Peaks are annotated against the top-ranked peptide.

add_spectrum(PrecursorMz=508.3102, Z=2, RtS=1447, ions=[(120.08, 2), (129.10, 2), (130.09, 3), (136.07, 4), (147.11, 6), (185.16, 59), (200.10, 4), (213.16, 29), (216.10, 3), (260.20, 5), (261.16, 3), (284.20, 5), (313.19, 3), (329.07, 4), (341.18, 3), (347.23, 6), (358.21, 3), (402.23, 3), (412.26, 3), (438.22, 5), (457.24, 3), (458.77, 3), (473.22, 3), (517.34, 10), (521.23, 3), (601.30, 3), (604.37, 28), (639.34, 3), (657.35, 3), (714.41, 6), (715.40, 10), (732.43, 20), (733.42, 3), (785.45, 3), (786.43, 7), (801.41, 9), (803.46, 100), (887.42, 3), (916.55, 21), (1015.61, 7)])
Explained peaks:
147.11: y1
260.20: y2
347.23: y3
517.34: y5
604.37: y6
732.43: y7
803.46: y8
402.23: y8^2
916.55: y9
458.77: y9^2
213.16: b2
284.20: b3
412.26: b4
129.10: y1-H2O
130.09: y1-NH3
714.41: y7-H2O
715.40: y7-NH3
358.21: y7-NH3^2
785.45: y8-H2O
786.43: y8-NH3
185.16: a2
1015.61: parent
200.10: internal AQ
216.10: internal QS
Sequences that fit: {"VLAQSGLSLK": 0.99}
Modifications: none; Calculated mass: 1014.6073 Da; Error: -1.5 ppm; Matched intensity: 87%; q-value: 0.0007; Observed mass: 1014.606 Da

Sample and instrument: Taxonomy: Cicer arietinum. Cleaved with trypsin. The mass spectrometer was TripleTOF 6600.